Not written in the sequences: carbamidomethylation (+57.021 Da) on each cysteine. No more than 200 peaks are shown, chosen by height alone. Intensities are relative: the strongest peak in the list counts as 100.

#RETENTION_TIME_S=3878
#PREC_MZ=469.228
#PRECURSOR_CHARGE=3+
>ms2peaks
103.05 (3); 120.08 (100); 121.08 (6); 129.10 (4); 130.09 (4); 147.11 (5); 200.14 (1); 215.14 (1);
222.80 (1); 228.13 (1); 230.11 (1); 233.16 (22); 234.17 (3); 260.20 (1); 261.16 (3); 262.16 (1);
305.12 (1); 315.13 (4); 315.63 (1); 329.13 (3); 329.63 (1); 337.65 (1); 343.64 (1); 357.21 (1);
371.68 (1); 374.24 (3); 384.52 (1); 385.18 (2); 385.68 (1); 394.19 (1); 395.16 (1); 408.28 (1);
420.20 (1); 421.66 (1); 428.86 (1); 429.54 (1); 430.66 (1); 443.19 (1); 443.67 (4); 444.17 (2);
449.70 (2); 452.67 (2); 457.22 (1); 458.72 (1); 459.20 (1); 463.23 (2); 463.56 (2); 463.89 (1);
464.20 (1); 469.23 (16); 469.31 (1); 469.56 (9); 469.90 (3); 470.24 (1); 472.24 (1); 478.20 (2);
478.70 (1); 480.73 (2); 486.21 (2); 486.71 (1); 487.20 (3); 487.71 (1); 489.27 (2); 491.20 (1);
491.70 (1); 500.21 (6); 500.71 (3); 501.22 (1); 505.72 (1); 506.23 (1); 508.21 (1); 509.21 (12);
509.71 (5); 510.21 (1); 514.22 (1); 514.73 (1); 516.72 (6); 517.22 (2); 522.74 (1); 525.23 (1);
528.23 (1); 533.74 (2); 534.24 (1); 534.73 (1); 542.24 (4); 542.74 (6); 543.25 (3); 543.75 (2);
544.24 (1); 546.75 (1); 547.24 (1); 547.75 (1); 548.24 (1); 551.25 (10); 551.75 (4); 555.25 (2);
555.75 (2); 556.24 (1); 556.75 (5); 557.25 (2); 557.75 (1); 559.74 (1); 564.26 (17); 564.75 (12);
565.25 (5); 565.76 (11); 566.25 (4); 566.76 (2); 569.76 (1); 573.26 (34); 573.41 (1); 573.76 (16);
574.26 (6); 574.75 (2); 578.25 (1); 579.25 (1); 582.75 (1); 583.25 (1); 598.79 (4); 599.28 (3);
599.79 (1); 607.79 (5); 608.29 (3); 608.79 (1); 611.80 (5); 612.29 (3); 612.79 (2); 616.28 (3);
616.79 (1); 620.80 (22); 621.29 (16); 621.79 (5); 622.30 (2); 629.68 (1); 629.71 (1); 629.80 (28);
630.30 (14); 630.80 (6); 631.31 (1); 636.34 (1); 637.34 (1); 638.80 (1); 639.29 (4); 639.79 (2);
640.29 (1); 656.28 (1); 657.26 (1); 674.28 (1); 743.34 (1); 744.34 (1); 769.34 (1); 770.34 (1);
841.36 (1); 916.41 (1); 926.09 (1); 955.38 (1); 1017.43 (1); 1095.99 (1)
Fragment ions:
147.11  y1+ +K
260.20  y2+ +L
374.24  y3+ +N
489.27  y4+ +D
636.34  y5+ +F
916.41  y7+ +E[Cation:Ca]I
522.74  y8++ +Q
573.26  y9++ +T
629.80  y10++ +L
420.20  y10+++
261.16  b2+ +FL
657.26  b5+ +TQE[Cation:Ca]
770.34  b6+ +I
129.10  y1-H2O+
130.09  y1-NH3+
357.21  y3-NH3+
472.24  y4-NH3+
449.70  y7-H2O++
514.22  y8-NH3++
564.26  y9-H2O++
620.80  y10-H2O++
233.16  a2+
463.23  precursor-H2O+++
469.23  precursor+++
200.14  NL-CO internal
215.14  LT internal
228.13  NL internal
230.11  TQ internal
120.08  imm. F
121.08  imm. F isotope
234.17  a2+ isotope
262.16  b2+ isotope
463.56  precursor-H2O+++ isotope
463.89  precursor-H2O+++ 2nd isotope
469.56  precursor+++ isotope
469.90  precursor+++ 2nd isotope
514.73  y8-NH3++ isotope
564.75  y9-H2O++ isotope
565.25  y9-H2O++ 2nd isotope
621.29  y10-H2O++ isotope
621.79  y10-H2O++ 2nd isotope
622.30  y10-H2O++ 3rd isotope
630.30  y10++ isotope
630.80  y10++ 2nd isotope
631.31  y10++ 3rd isotope
637.34  y5+ isotope
Sequences that fit:
#1 FLTQEIFDNLK plus a calcium ion in place of two protons (+37.947 Da), site not determined [90%]
Source protein: arginine kinase (PSYICH_LOCUS4145, A0A9P0CNS8)
Organism: Psylliodes chrysocephalus
Observed mass: 1404.662 Da

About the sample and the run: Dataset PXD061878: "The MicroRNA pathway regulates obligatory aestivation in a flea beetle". The origin of the sample is Psylliodes chrysocephalus. The protein sample was treated with trypsin for digestion. How were the spectra acquired? On Q Exactive, using HCD.